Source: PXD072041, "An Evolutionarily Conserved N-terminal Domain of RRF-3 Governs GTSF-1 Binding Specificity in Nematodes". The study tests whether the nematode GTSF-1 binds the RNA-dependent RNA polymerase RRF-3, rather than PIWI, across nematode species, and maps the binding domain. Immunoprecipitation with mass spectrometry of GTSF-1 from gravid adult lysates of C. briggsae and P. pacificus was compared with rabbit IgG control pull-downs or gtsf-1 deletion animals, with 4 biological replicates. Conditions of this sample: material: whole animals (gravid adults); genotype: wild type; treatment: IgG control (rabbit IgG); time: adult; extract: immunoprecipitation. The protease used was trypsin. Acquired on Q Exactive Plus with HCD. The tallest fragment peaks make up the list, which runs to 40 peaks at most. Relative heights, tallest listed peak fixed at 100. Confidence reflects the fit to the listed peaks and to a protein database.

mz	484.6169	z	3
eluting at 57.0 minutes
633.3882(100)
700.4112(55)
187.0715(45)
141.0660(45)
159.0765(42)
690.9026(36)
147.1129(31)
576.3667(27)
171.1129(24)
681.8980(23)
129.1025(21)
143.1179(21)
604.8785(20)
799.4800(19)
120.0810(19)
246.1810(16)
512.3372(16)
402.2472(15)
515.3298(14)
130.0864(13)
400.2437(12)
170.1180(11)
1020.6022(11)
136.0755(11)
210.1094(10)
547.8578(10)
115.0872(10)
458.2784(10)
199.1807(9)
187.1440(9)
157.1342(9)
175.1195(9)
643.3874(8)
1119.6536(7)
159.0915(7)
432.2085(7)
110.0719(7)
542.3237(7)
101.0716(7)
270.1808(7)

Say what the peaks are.
m/z 101.0716: Q immonium
m/z 129.1025: y1-H2O
m/z 130.0864: y1-NH3
m/z 143.1179: int(GL-CO)
m/z 147.1129: y1
m/z 159.0765: a2
m/z 171.1129: int(GL)
m/z 187.0715: b2
m/z 246.1810: y2
m/z 512.3372: y9^2+
m/z 547.8578: y10^2+
m/z 576.3667: y11^2+
m/z 604.8785: y12^2+
m/z 633.3882: y13^2+
m/z 681.8980: y14-H2O^2+
m/z 690.9026: y14^2+

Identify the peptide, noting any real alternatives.
ADGGGALQRPGLLVK [confident]

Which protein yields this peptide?
Gcn-1 (WBGene00092102, A0A2A6BR36, Pristionchus pacificus), residues 869 to 883.

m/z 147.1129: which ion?
m/z 147.1129 is y1: the last residue (K), charge 1+.